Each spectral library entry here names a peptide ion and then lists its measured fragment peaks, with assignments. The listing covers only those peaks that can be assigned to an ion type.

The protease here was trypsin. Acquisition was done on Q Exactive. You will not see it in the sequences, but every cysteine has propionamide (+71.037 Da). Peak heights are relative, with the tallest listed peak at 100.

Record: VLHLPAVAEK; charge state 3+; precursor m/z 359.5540
110.072=73 "H immonium"
129.102=77 "y1-H2O"
130.087=40 "y1-NH3"
143.118=13 "int AV-CO"
147.113=69 "y1"
169.097=13 "int PA"
171.113=17 "int AV"
185.165=18 "a2"
223.156=21 "int LH-CO"
251.150=70 "int LH"
258.145=34 "y2-H2O"
276.155=23 "y2"
347.193=62 "y3"
350.219=100 "b3"
364.234=21 "int LHL"
446.261=27 "y4"
463.303=43 "b4"
614.351=30 "y6"
631.394=18 "b6"
Confidence in the match: 0.99